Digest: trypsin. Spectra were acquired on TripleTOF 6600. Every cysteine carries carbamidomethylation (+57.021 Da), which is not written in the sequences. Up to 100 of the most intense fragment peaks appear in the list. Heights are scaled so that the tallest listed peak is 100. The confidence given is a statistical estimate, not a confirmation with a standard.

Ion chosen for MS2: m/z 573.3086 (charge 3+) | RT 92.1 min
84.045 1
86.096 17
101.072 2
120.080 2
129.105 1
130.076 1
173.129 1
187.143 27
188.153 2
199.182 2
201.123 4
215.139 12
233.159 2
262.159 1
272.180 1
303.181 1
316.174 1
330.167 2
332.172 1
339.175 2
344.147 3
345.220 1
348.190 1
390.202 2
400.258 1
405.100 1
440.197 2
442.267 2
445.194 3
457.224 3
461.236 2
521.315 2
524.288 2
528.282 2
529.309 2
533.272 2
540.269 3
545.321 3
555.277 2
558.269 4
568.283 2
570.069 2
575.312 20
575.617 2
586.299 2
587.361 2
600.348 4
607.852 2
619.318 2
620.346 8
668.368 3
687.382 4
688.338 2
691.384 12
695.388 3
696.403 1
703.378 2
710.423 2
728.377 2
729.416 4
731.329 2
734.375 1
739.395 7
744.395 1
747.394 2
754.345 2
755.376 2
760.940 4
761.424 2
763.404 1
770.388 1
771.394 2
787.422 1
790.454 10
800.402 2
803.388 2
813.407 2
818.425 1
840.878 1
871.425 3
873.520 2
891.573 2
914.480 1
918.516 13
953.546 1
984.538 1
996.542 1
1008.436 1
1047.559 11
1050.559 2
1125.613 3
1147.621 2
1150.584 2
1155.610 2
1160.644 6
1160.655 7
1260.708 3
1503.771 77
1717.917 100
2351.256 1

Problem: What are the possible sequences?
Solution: TLDDILEQVAGYKPR (0.99)

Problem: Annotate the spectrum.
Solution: 620.346 y5, 691.384 y6, 790.454 y7, 918.516 y8, 1047.559 y9, 524.288 y9(2+), 1160.644 y10, 1503.771 y13, 215.139 b2, 330.167 b3, 445.194 b4, 558.269 b5, 800.402 b7, 1155.610 b11, 545.321 y4-18, 540.269 b5-18, 763.404 b14-18(2+), 187.143 a2, 1717.917 precursor, 344.147 internal LDD, 84.045 immonium E-18, 86.096 immonium L/I, 101.072 immonium Q

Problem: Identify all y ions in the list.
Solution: y5, y6, y7, y8, y9, y10 and y13.

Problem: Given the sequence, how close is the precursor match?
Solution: Error -0.4 ppm vs. calculated m/z 573.3088.

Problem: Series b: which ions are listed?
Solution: b2, b3, b4, b5, b7 and b11.

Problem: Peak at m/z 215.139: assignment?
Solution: For m/z 215.139, the assignment is b2: the first 2 residues (TL), charge 1+.